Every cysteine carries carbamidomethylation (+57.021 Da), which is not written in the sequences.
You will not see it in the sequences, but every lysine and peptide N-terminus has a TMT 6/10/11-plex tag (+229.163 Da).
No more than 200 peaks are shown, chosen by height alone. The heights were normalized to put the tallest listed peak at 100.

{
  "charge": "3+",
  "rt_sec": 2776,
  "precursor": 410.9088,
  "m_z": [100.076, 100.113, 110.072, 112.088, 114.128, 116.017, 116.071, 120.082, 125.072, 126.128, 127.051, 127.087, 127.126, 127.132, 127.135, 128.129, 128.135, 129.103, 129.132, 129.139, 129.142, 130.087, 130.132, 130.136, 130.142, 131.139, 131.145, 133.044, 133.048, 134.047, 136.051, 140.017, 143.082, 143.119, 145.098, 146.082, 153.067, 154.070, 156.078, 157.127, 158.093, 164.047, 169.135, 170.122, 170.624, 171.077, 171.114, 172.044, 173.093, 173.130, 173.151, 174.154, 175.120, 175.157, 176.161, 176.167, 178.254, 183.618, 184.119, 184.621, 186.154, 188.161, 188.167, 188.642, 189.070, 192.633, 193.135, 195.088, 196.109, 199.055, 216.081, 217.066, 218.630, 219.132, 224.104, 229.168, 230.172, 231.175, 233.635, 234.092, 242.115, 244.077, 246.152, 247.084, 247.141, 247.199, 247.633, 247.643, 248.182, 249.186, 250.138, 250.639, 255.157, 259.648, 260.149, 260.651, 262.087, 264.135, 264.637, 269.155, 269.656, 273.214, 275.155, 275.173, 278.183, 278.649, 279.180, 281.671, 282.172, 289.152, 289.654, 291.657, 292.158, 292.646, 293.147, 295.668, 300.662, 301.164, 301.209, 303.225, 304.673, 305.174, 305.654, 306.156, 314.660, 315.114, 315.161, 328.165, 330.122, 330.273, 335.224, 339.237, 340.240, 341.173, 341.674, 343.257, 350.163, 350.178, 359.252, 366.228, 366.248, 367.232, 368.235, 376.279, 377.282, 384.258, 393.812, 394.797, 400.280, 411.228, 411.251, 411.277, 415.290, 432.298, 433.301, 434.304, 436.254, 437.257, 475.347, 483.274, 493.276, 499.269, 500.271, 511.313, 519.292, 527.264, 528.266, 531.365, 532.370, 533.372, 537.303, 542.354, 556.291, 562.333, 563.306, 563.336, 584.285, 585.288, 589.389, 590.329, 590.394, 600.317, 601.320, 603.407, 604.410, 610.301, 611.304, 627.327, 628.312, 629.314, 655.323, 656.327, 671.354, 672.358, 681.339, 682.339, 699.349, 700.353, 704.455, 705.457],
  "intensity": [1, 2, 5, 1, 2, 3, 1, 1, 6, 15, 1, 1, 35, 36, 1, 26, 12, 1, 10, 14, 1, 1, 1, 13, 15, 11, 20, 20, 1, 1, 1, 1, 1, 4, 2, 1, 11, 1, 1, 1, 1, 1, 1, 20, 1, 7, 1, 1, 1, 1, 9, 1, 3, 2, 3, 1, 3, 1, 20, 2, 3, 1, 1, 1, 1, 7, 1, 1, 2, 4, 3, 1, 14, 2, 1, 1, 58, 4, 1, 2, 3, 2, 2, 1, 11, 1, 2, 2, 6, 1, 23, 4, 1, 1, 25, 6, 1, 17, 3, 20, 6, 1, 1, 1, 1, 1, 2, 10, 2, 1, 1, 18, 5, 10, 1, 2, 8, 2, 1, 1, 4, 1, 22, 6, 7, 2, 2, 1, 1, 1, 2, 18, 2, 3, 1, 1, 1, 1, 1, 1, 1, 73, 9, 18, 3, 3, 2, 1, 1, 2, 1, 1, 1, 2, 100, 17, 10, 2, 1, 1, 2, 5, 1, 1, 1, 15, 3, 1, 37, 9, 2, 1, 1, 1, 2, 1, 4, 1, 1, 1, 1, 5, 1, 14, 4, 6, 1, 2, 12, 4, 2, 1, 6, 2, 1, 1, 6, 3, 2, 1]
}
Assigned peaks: 110.072 is H immonium, 126.128 is tag reporter, 127.126 is tag reporter, 127.132 is tag reporter, 127.135 is tag reporter, 128.129 is tag reporter, 128.135 is tag reporter, 129.132 is tag reporter, 129.139 is tag reporter, 129.142 is tag reporter, 130.132 is tag reporter, 130.136 is tag reporter, 130.142 is tag reporter, 131.139 is tag reporter, 131.145 is tag reporter, 133.044 is C(cam) immonium, 134.047 is C(cam) immonium 13C, 143.119 is AV-CO internal, 145.098 is TA-CO internal, 171.114 is AV internal, 173.093 is TA internal, 184.119 is b1 2+, 184.621 is b1 2+ 13C, 188.642 is y1 2+, 230.172 is cleaved tag, 231.175 is cleaved tag 13C, 234.092 is CT-CO internal, 244.077 is CT-H2O internal, 262.087 is CT internal, 264.135 is b2 2+, 264.637 is b2 2+ 13C, 305.654 is b3-H2O 2+, 306.156 is b3-H2O 2+ 13C, 314.660 is b3 2+, 315.161 is b3 2+ 13C, 339.237 is a1, 340.240 is a1 13C, 341.173 is b4-H2O 2+, 341.674 is b4-H2O 2+ 13C, 350.178 is b4 2+, 359.252 is y1-NH3, 367.232 is b1, 368.235 is b1 13C, 376.279 is y1, 377.282 is y1 13C, 415.290 is y2-H2O, 433.301 is y2, 434.304 is y2 13C, 499.269 is a2, 500.271 is a2 13C, 527.264 is b2, 528.266 is b2 13C, 532.370 is y3, 533.372 is y3 13C, 600.317 is a3, 601.320 is a3 13C, 603.407 is y4, 604.410 is y4 13C, 610.301 is b3-H2O, 611.304 is b3-H2O 13C, 628.312 is b3, 629.314 is b3 13C, 671.354 is a4, 672.358 is a4 13C, 681.339 is b4-H2O, 682.339 is b4-H2O 13C, 699.349 is b4, 700.353 is b4 13C, 704.455 is y5, 705.457 is y5 13C
Best hit: HCTAVGK, probability 98%
Modifications: only the fixed ones | Calculated mass: 1229.6956 Da | Mass error: +7.3 ppm | Matched intensity: 67% | Backbone bonds with an ion: 6 of 6 | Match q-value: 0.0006 | Protein match: Glycerol operon regulatory protein (Dhaf_4386, B8FVI9) | Residues: 137-143 | Organism: Desulfitobacterium hafniense | Observed mass: 1229.705 Da | Termini: one end was not made by the enzyme | Order not shown by the fragments: none

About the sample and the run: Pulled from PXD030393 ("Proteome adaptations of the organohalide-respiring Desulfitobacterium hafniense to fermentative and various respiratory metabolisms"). The biological source of the sample is Desulfitobacterium hafniense DCB-2. Experimental condition: strain: DCB-2; material: cells; extract: OFF-Gel peptide fraction; fraction: 12. Digestion of the proteins employed trypsin. Fragment spectra were generated by HCD and measured on Orbitrap Fusion Lumos.